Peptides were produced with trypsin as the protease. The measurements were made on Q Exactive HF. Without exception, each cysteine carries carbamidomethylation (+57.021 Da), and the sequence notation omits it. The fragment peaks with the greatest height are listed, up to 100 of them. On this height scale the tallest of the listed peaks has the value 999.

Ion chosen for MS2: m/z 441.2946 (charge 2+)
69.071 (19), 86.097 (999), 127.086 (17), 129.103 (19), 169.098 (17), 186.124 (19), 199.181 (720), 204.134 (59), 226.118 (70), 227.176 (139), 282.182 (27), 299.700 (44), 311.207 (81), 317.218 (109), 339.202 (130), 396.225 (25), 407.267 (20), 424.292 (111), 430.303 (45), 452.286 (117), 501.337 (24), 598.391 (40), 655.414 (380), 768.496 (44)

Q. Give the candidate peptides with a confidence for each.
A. IIGPALIGK, 99%

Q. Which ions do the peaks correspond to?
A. 204.134 is y2 | 317.218 is y3 | 430.303 is y4 | 501.337 is y5 | 598.391 is y6 | 299.700 is y6(2+) | 655.414 is y7 | 768.496 is y8 | 227.176 is b2 | 452.286 is b5 | 129.103 is y1-H2O | 186.124 is y2-H2O | 199.181 is a2 | 424.292 is a5 | 169.098 is int(PA) | 226.118 is int(GPA) | 282.182 is int(PAL) | 339.202 is int(IGPA) | 86.097 is immonium L/I

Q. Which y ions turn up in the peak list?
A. y2, y3, y4, y5, y6, y7 and y8.

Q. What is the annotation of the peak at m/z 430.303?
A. It is y4 at m/z 430.303: the last 4 residues (LIGK), charge 1+.

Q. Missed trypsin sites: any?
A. Count: 0.